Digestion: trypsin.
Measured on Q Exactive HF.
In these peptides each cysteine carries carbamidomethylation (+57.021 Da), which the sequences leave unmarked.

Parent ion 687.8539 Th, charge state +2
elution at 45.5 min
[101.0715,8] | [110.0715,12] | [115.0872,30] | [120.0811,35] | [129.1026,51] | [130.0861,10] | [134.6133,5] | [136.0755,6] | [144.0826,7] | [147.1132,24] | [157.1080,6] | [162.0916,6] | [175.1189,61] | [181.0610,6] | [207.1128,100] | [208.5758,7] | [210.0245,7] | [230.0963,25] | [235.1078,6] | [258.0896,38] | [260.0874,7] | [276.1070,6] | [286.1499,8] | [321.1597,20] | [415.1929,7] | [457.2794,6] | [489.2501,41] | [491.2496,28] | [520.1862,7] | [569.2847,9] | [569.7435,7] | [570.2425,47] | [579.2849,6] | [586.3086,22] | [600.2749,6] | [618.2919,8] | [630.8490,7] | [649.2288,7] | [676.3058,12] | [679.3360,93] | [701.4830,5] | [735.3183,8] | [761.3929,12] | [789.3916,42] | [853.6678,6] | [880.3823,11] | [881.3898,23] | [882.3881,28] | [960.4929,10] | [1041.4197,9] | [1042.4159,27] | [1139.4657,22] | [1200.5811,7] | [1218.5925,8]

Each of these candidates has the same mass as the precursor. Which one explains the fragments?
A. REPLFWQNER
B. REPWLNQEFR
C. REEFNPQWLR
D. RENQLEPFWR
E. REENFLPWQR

REENFLPWQR, option E.

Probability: 90%
Labelled peaks: 101.07 [Q immonium], 120.08 [F immonium], 157.11 [y1-H2O], 175.12 [y1], 286.15 [b2], 415.19 [b3], 489.25 [y3], 569.28 [y4-NH3], 586.31 [y4], 676.31 [b5], 679.34 [p-NH3 2+], 761.39 [a6], 789.39 [b6], 960.49 [y7], 1200.58 [b9], 1218.59 [y9]